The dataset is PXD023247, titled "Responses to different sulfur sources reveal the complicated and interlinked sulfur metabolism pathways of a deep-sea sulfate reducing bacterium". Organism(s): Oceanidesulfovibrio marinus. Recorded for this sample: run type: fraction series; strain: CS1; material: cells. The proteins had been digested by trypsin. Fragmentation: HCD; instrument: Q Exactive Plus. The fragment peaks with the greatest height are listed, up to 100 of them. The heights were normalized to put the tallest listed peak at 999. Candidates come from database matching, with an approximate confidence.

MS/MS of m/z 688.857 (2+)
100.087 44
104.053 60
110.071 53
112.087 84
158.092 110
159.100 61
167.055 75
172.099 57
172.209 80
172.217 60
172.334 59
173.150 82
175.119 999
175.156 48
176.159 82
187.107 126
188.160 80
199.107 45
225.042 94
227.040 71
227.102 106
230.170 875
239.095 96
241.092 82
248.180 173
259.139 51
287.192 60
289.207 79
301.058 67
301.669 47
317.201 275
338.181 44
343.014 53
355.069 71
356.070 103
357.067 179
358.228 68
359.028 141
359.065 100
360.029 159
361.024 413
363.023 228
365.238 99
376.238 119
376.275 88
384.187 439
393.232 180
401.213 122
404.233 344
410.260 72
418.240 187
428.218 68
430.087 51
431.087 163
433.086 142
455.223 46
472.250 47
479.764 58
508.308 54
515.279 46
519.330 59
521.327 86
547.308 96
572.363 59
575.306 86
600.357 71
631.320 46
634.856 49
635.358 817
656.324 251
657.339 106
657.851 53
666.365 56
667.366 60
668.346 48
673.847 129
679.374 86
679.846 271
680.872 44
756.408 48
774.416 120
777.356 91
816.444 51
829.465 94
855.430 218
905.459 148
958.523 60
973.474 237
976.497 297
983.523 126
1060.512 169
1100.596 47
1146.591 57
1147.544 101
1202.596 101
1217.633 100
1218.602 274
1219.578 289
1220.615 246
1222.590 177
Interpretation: [TMT6plex]-SSPVSSMAPER
Estimated probability: 99%
Runners-up: none in contention
Mods: a TMT 6/10/11-plex tag on the N-terminus
Chemical formula: C54[13C]4H98N15[15N]O20S
Taxon: Oceanidesulfovibrio marinus
Interpreted peaks: 104.053 imm. M | 112.087 imm. R-NH3 | 158.092 y1-NH3 | 175.119 y1 | 230.170 intact tag | 289.207 a1 | 317.201 b1 | 376.238 a2 | 384.187 y3-NH3 | 401.213 y3 | 404.233 b2 | 455.223 y4-NH3 | 472.250 y4 | 572.363 a4 | 600.357 b4 | 679.846 prec-H2O^2+ | 756.408 b6-H2O | 774.416 b6 | 777.356 y7 | 905.459 b7 | 973.474 y9 | 976.497 b8 | 1060.512 y10 | 1202.596 b10